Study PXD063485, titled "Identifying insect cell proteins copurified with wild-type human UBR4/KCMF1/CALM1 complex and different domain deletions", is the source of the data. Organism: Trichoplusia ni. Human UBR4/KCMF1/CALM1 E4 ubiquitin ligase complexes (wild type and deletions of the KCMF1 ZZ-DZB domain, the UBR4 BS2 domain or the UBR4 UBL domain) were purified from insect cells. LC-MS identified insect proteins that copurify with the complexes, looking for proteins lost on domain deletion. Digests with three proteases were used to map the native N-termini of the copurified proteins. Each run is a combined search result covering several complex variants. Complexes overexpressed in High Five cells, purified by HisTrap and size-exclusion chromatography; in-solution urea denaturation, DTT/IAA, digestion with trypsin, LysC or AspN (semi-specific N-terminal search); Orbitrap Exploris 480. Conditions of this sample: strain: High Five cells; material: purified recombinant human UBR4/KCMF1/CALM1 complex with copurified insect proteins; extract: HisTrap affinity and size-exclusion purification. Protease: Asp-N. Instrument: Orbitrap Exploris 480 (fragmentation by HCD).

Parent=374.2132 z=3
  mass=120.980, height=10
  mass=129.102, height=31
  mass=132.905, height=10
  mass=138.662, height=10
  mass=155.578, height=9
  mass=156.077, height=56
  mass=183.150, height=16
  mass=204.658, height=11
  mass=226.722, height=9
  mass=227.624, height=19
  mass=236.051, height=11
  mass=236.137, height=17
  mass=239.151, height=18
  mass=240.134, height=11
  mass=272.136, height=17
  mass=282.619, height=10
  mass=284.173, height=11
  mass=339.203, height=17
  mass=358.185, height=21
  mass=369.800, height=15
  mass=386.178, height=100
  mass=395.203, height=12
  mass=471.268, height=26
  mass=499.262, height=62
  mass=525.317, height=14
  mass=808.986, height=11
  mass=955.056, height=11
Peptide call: DRNIPIQKH
Chance of being right: 0.99
Formula: C48H81N17O14
Calculated monoisotopic mass: 1119.6149 Da
Precursor error: +2.6 ppm
Intensity explained: 59%
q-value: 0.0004
Precursor neutral mass: 1119.618 Da
Residues whose order the peaks leave open: D1-R2, I6-Q7
Annotated peaks: 156.077 = y1 +H | 284.173 = y2 +K | 525.317 = y4 +IQ | 272.136 = b2 +DR | 386.178 = b3 +N | 499.262 = b4 +I | 395.203 = y3-NH3 | 358.185 = a3 | 471.268 = a4 | 339.203 = internal PIQ